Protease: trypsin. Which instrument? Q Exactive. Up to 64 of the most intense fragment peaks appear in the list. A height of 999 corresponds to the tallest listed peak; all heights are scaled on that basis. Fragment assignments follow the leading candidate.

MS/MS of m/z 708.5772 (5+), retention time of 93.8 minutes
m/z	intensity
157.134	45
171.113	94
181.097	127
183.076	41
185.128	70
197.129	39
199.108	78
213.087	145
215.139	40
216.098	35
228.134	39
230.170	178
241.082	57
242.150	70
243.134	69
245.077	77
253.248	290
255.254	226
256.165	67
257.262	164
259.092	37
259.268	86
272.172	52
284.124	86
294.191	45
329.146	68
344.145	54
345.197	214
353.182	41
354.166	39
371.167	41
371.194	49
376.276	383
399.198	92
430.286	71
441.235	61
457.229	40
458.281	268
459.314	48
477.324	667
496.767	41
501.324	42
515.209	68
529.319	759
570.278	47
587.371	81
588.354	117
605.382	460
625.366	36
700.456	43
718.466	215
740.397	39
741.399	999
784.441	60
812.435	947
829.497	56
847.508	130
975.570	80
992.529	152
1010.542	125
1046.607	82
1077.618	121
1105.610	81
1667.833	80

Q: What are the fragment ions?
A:
376.276: y1
477.324: y2
605.382: y3
718.466: y4
847.508: y5
975.570: y6
1046.607: y7
345.197: b1
458.281: b2
529.319: b3
741.399: b5
812.435: b6
1010.542: b8
1667.833: b14
459.314: y2-H2O
587.371: y3-H2O
588.354: y3-NH3
294.191: y3-H2O++
700.456: y4-H2O
829.497: y5-H2O
992.529: b8-H2O
1105.610: b9-H2O
430.286: a2
501.324: a3
784.441: a6
157.134: internal IA-CO
171.113: internal VA
181.097: internal PT-H2O
185.128: internal IA
197.129: internal TL-H2O
199.108: internal PT
213.087: internal PD
215.139: internal TL
216.098: internal TN
228.134: internal NL
241.082: internal EE-H2O
242.150: internal LQ
243.134: internal LE
245.077: internal DE
256.165: internal AAL
259.092: internal EE
284.124: internal APD
329.146: internal AQE
344.145: internal DEV
353.182: internal QEL-H2O
371.194: internal QEL
441.235: internal PTLE
457.229: internal LDEV
570.278: internal PTLEE
230.170: intact tag

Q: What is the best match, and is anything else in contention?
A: [TMT6plex]-DIAPDAPTLEETNANLDEVAALAQELQTK[TMT6plex] - 99%

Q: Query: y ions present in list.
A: y1, y2, y3, y4, y5, y6 and y7.

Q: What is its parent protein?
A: Xylose isomerase (KIW84_040385, A0A9D4XA28, Pisum sativum), residues 147 to 175.

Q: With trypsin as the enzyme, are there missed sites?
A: The peptide contains none.